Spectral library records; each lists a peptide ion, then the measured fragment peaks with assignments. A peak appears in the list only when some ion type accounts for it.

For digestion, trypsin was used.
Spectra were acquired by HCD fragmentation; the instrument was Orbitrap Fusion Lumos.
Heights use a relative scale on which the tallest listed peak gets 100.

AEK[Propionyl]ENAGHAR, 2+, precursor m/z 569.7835
- 173.092 | 21 "a2"
- 175.119 | 13 "y1"
- 201.087 | 12 "b2"
- 246.156 | 16 "y2"
- 286.176 | 7 "EK[Propionyl]-CO internal"
- 296.161 | 13 "EK[Propionyl]-H2O internal"
- 314.171 | 14 "EK[Propionyl] internal"
- 366.189 | 2 "y3-NH3"
- 367.198 | 11 "b3-H2O"
- 383.215 | 11 "y3"
- 385.208 | 29 "b3"
- 423.210 | 2 "y4-NH3"
- 425.203 | 3 "EK[Propionyl]E-H2O internal"
- 428.214 | 4 "K[Propionyl]EN internal"
- 440.237 | 36 "y4"
- 443.216 | 2 "EK[Propionyl]E internal"
- 460.738 | 3 "y8-H2O^2+"
- 461.231 | 5 "y8-NH3^2+"
- 469.744 | 59 "y8^2+"
- 496.240 | 2 "b4-H2O"
- 499.252 | 3 "K[Propionyl]ENA internal"
- 511.274 | 28 "y5"
- 514.251 | 4 "b4"
- 525.260 | 17 "y9-H2O^2+"
- 534.265 | 10 "y9^2+"
- 560.779 | 7 "parent-H2O^2+"
- 561.270 | 9 "parent-NH3^2+"
- 608.290 | 7 "y6-NH3"
- 610.283 | 2 "b5-H2O"
- 625.317 | 76 "y6"
- 628.294 | 2 "b5"
- 699.330 | 3 "b6"
- 736.349 | 8 "y7-H2O"
- 737.333 | 9 "y7-NH3"
- 754.359 | 100 "y7"
- 865.416 | 3 "a8"
- 893.410 | 4 "b8"
- 920.468 | 2 "y8-H2O"
- 921.452 | 5 "y8-NH3"
- 938.479 | 57 "y8"
- 964.448 | 3 "b9"
- 1067.520 | 2 "y9"
Reliability: 0.90